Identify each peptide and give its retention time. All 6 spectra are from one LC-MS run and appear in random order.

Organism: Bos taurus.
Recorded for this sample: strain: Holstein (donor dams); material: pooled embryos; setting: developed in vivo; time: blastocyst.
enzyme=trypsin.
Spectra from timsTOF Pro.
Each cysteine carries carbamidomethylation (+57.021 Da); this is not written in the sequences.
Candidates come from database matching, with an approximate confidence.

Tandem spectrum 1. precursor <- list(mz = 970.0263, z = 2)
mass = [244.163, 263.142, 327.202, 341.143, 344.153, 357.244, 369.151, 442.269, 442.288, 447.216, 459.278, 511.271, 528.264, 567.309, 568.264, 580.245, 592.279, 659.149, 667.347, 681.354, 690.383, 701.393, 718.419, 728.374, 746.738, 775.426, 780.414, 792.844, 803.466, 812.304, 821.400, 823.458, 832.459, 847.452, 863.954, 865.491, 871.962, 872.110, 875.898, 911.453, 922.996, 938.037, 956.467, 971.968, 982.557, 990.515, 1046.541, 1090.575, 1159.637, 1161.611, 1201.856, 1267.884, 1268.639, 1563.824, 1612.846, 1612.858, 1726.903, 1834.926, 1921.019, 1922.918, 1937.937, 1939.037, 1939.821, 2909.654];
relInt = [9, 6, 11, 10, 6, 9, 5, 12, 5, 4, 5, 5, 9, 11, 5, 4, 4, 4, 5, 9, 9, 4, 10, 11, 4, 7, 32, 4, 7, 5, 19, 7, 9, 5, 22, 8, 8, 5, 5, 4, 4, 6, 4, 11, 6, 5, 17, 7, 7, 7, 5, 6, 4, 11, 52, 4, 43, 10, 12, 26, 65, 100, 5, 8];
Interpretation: LVNPDQLLNEIM[Oxidation]SVLPK - 99%
Marked peaks:
244.163: y2 +PK
357.244: y3 +L
690.383: y6 +M[Oxidation]SV
803.466: y7 +I
1046.541: y9 +NE
1159.637: y10 +L
1612.858: y14
1726.903: y15 +N
863.954: y15++
327.202: b3 +LVN
667.347: b6 +PDQ
780.414: b7 +L
982.557: y9-CH4SO
990.515: b9-NH3
938.037: p-CH4SO++
341.143: internal-PDQ
567.309: internal-PDQLL
681.354: internal-PDQLLN
Retention time: 99.6 min

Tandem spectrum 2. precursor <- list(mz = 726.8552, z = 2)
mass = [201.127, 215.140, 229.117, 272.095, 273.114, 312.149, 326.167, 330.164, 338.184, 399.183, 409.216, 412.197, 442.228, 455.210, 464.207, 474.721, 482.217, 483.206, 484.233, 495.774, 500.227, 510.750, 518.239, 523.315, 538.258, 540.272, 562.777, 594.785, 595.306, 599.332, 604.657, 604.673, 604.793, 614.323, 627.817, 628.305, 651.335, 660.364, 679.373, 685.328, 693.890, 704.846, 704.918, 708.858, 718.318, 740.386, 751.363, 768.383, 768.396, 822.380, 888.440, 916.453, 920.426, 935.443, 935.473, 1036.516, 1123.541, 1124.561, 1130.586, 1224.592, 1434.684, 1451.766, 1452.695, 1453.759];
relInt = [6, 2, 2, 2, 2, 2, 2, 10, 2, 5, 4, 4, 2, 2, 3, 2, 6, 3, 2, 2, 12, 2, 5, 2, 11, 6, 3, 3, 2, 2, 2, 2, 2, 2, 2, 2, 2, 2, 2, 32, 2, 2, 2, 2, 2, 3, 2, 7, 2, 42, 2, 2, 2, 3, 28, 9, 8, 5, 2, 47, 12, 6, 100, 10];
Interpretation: DITSTIHFEAYR - 99%
Marked peaks:
338.184: y2 +YR
409.216: y3 +A
538.258: y4 +E
685.328: y5 +F
822.380: y6 +H
935.473: y7 +I
1036.516: y8 +T
1123.541: y9 +S
1224.592: y10 +T
229.117: b2 +DI
330.164: b3 +T
518.239: b5 +ST
768.383: b7 +IH
312.149: b3-H2O
399.183: b4-H2O
500.227: b5-H2O
201.127: a2
740.386: a7
1452.695: p
215.140: internal-IT
Retention time: 56.9 min

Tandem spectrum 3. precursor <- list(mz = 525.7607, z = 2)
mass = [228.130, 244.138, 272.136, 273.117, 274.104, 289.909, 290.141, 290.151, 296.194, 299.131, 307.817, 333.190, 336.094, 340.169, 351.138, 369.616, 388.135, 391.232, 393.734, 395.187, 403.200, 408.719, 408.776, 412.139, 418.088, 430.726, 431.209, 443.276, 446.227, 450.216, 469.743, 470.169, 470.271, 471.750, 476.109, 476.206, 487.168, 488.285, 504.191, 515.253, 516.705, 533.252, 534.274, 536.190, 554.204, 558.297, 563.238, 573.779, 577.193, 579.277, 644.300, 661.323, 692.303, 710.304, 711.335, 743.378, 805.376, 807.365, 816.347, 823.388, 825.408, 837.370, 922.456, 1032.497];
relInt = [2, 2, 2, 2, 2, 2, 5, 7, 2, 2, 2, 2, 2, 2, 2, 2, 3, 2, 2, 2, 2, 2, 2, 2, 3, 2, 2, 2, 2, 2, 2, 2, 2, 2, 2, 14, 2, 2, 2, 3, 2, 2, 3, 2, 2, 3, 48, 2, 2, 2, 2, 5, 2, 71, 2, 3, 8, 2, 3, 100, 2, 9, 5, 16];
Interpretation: QVLFSADDR - 99%
Marked peaks:
290.141: y2 +DR
476.206: y4 +AD
563.238: y5 +S
710.304: y6 +F
823.388: y7 +L
922.456: y8 +V
228.130: b2 +QV
488.285: b4 +LF
272.136: y2-H2O
273.117: y2-NH3
805.376: y7-H2O
470.271: b4-H2O
274.104: internal-SAD
Retention time: 31.1 min

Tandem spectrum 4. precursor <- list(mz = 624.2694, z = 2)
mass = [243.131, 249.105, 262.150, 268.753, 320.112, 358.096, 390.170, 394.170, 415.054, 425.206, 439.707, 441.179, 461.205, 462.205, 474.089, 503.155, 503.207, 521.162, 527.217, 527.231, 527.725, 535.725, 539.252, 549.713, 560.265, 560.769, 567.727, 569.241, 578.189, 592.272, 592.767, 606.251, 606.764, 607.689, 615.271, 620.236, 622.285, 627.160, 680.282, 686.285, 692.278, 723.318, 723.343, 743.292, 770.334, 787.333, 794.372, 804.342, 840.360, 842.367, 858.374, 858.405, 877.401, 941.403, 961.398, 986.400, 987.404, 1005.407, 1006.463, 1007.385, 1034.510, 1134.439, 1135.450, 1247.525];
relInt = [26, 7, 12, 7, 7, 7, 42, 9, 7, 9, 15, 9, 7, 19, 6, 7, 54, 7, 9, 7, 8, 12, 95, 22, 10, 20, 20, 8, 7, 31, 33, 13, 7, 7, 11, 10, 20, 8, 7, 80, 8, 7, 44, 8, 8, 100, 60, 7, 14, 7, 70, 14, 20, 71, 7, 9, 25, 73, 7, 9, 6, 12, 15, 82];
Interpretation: IEM[Oxidation]ATM[Oxidation]GGYSR - 99%
Marked peaks:
262.150: y2 +SR
425.206: y3 +Y
539.252: y5 +GG
686.285: y6 +M[Oxidation]
787.333: y7 +T
394.170: y7++
858.374: y8 +A
1005.407: y9 +M[Oxidation]
503.207: y9++
1134.439: y10 +E
567.727: y10++
243.131: b2 +IE
390.170: b3 +M[Oxidation]
461.205: b4 +A
986.400: b9
622.285: y6-CH4SO
794.372: y8-CH4SO
840.360: y8-H2O
941.403: y9-CH4SO
987.404: y9-H2O
535.725: y10-CH4SO++
592.272: p-CH4SO++
615.271: p-H2O++
1247.525: p
1135.450: y10 13C
Retention time: 10.8 min

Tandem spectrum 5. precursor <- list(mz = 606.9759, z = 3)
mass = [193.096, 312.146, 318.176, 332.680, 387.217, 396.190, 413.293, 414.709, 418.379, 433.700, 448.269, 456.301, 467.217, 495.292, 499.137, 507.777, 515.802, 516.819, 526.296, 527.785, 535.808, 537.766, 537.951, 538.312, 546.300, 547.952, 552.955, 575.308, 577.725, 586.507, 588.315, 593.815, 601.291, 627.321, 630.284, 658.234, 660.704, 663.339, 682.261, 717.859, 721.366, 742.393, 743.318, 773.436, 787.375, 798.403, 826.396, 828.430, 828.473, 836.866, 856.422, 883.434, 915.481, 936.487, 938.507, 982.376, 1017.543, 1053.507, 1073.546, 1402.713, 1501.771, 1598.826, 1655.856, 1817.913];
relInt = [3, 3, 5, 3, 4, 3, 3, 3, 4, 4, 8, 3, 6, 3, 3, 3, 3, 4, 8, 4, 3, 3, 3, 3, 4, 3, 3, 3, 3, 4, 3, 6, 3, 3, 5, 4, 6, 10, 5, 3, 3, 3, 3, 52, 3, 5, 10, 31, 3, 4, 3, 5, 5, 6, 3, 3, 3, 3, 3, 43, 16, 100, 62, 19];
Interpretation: YGPVSELHYPIDSLTK - 99%
Marked peaks:
448.269: y4
773.436: y7 +PID
387.217: y7++
936.487: y8 +Y
1073.546: y9 +H
593.815: y10++ +L
1402.713: y12 +SE
1501.771: y13 +V
1598.826: y14 +P
1655.856: y15 +G
828.430: y15++
883.434: b8
742.393: y13-H2O++
193.096: a2
601.291: p-NH3+++
467.217: internal-SELH
663.339: internal-PVSELH
Retention time: 65.2 min

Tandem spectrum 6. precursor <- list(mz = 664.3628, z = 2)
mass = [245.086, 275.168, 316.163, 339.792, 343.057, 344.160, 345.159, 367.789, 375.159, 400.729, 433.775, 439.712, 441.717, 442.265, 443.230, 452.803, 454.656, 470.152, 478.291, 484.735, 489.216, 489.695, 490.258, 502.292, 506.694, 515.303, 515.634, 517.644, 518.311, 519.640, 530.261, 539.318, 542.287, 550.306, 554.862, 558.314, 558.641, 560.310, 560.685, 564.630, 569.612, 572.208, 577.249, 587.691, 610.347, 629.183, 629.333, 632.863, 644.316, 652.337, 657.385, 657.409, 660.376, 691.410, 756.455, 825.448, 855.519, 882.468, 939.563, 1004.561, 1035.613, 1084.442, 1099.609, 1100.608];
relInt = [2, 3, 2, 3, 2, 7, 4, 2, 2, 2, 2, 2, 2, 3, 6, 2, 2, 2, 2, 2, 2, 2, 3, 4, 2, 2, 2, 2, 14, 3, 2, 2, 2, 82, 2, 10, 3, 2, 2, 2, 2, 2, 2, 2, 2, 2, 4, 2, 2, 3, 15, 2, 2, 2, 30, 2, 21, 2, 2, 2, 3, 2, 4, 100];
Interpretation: EVPM[Oxidation]VVVSPVGAK - 99%
Marked peaks:
275.168: y3 +GAK
558.314: y6 +SPV
657.385: y7 +V
756.455: y8 +V
855.519: y9 +V
1099.609: y11 +PM[Oxidation]
550.306: y11++
1035.613: y11-CH4SO
344.160: internal-VPM[Oxidation]
443.230: internal-VPM[Oxidation]V
Retention time: 47.5 min